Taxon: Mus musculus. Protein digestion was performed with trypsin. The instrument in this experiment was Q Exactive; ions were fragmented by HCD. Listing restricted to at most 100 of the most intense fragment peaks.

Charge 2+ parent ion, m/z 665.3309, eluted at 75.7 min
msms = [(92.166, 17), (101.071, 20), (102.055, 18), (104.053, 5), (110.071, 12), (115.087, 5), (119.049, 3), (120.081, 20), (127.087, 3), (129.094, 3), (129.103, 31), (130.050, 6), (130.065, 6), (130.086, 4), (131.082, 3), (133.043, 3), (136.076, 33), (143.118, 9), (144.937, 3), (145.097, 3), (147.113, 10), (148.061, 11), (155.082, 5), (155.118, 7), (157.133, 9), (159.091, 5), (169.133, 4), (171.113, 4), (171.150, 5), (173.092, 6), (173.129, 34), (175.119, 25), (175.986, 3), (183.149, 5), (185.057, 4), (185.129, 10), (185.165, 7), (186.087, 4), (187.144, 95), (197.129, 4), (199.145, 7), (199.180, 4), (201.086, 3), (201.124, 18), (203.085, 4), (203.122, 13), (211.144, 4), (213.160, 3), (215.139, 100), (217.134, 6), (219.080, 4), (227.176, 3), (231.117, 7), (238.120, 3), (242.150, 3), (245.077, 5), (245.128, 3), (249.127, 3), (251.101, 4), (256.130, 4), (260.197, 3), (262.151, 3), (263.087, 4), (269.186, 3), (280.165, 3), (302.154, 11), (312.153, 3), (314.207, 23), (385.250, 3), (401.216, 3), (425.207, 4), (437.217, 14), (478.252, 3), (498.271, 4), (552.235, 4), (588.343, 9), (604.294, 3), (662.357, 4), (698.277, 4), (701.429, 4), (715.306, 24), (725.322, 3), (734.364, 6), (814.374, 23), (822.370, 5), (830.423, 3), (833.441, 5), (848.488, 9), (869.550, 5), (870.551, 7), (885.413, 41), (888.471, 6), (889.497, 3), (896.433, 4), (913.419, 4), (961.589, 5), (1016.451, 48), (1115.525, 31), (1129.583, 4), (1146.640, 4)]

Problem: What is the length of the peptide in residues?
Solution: The peptide is 11 residues long.

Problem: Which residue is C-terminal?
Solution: R, arginine.

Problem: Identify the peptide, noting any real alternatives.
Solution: TLVMAVYDFDR (confident)

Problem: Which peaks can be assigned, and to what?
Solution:
ion	m/z
y1	175.119
y3	437.217
y5	715.306
y6	814.374
y7	885.413
y8	1016.451
y9	1115.525
b2	215.139
b3	314.207
y5-NH3	698.277
b2-H2O	197.129
b5-H2O	498.271
a2	187.144
int. AV-CO	143.118
int. AV	171.113
int. LV-CO	185.165
int. MA	203.085
int. VM-CO	203.122
int. LV	213.160
int. VM	231.117
int. VMA	302.154
imm M	104.053
imm F	120.081
imm Y	136.076

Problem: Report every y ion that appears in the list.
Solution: y1, y3, y5, y6, y7, y8 and y9.

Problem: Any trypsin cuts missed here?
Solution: Count: 0.

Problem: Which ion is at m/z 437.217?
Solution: Peak at m/z 437.217, assigned y3: the last 3 residues (FDR), charge 1+.